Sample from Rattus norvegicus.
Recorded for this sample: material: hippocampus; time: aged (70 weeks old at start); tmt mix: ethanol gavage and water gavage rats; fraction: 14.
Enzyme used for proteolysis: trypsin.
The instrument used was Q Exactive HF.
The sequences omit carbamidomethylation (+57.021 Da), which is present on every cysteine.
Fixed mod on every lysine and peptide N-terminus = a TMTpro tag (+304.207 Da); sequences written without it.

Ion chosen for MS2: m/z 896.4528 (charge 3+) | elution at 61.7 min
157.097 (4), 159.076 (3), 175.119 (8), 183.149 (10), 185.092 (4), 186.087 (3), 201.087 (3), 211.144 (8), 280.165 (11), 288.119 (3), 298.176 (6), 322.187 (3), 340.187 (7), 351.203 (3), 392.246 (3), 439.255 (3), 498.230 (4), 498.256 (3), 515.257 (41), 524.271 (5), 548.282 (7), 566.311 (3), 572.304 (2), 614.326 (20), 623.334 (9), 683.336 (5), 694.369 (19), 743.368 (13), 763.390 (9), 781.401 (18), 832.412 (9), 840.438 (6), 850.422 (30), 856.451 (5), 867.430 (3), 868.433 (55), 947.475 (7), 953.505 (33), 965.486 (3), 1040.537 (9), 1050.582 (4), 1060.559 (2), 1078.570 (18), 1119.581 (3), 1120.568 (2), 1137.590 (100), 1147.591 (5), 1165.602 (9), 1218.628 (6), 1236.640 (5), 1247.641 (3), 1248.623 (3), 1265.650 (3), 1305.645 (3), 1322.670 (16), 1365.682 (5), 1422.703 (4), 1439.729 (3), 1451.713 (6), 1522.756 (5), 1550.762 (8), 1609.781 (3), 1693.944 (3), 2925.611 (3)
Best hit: SSSGASSPLSAEGQPSPLEVPNER
Est. probability: 99%
PTMs: only the fixed ones
Molecular formula: C106[13C]7H184N30[15N]2O43
Precursor mass error: -0.2 ppm
Intensity explained: 93%
Bond coverage: 20 of 23
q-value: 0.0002
Organism: Rattus norvegicus
Explained peaks: int. SP-CO (157.097), int. AS (159.076), y1 (175.119), int. PL-CO (183.149), int. SP (185.092), int. GQ (186.087), int. AE (201.087), int. PL (211.144), int. SPL-H2O (280.165), int. SAE (288.119), int. SPL (298.176), int. PLE (340.187), b1 (392.246), int. PLEV (439.255), y4-NH3 (498.230), int. PLSAE (498.256), y4 (515.257), int. PSPLE (524.271), b3 (566.311), y5 (614.326), b4 (623.334), b5 (694.369), y6 (743.368), b6-H2O (763.390), b6 (781.401), a7 (840.438), b7-H2O (850.422), y7 (856.451), b7 (868.433), b8-H2O (947.475), y8 (953.505), b8 (965.486), y9 (1040.537), a9 (1050.582), b9-H2O (1060.559), b9 (1078.570), y10-H2O (1119.581), y10-NH3 (1120.568), y10 (1137.590), b10-H2O (1147.591), b10 (1165.602), b11-H2O (1218.628), b11 (1236.640), y11-H2O (1247.641), y11-NH3 (1248.623), y11 (1265.650), y12-NH3 (1305.645), y12 (1322.670), b12 (1365.682), b13 (1422.703), y13 (1451.713), y14 (1522.756), b14 (1550.762), y15 (1609.781)